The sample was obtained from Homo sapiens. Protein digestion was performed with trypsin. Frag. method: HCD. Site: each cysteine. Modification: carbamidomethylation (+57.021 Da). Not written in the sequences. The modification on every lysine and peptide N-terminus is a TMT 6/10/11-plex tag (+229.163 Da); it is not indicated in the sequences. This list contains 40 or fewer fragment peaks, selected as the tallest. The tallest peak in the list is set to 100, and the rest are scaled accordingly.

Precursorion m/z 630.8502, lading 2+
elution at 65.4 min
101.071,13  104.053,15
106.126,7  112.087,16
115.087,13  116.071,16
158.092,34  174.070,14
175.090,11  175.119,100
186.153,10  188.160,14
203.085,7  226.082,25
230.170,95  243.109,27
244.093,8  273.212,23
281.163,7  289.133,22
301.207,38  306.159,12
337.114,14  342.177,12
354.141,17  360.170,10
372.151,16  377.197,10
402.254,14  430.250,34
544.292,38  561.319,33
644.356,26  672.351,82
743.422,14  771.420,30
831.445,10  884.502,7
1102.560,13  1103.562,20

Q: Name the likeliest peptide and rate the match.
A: AENQVLAMR (0.99)

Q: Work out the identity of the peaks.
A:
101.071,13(immonium Q)  104.053,15(immonium M)
106.126,7(?)  112.087,16(immonium R-NH3)
115.087,13(?)  116.071,16(?)
158.092,34(y1-NH3)  174.070,14(?)
175.090,11(AM-CO internal)  175.119,100(y1)
186.153,10(?)  188.160,14(?)
203.085,7(AM internal)  226.082,25(EN-H2O internal)
230.170,95(intact tag)  243.109,27(NQ internal)
244.093,8(EN internal)  273.212,23(a1)
281.163,7(?)  289.133,22(y2-NH3)
301.207,38(b1)  306.159,12(y2)
337.114,14(?)  342.177,12(NQV internal)
354.141,17(ENQ-H2O internal)  360.170,10(y3-NH3)
372.151,16(ENQ internal)  377.197,10(y3)
402.254,14(a2)  430.250,34(b2)
544.292,38(b3)  561.319,33(?)
644.356,26(a4)  672.351,82(b4)
743.422,14(a5)  771.420,30(b5)
831.445,10(y7)  884.502,7(b6)
1102.560,13(?)  1103.562,20(?)

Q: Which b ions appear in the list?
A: b1, b2, b3, b4, b5 and b6.

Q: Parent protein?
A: B-cell receptor-associated protein 31 (BCAP31, P51572), residues 205 to 213.

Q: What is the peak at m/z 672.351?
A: m/z 672.351, ion b4, the first 4 residues (AENQ), charge 1+.